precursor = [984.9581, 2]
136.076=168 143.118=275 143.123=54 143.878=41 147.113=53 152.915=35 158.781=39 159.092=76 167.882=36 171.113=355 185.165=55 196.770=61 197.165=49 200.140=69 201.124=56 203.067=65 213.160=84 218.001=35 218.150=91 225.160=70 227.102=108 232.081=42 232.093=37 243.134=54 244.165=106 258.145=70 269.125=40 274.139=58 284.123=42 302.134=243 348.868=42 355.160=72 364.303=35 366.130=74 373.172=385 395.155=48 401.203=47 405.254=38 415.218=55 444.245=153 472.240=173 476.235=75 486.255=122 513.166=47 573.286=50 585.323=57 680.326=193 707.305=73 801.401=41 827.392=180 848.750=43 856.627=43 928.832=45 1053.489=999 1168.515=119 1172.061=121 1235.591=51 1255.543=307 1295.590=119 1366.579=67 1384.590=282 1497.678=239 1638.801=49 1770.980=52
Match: AVSDVLESDPEFGFEEAK
Estimated confidence: 99%
Elemental formula: C87H129N19O33
Explained intensity: 73%
Cleavages seen: 13 of 17
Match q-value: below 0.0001
Taxon: Dicentrarchus labrax
Measured neutral mass: 1967.902 Da
Explained peaks: 1053.49: y9 | 373.17: b4 | 171.11: b2 | 1255.54: y11 | 1384.59: y12 | 143.12: a2 | 302.13: int(VSD) | 1497.68: y13 | 680.33: y6 | 827.39: y7 | 472.24: b5 | 444.25: a5 | 1168.52: y10 | 227.10: int(PE) | 218.15: y2 | 213.16: int(VL) | 476.24: y4 | 707.31: int(PEFGFE) | 355.16: b4-H2O | 258.15: b3 | 200.14: y2-H2O | 1366.58: y12-H2O | 203.07: int(SD) | 585.32: b6 | 201.12: y2-NH3 | 185.17: int(VL-CO) | 415.22: int(SDVL) | 243.13: int(LE) | 147.11: y1 | 401.20: int(VSDV) | 284.12: int(VSD-H2O) | 801.40: b8

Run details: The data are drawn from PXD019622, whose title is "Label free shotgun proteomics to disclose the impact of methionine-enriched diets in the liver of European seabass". The sample originates from Dicentrarchus labrax. Experimental condition: material: liver; time: 85 days of feeding. Proteolysis: trypsin. These spectra were measured on Q Exactive.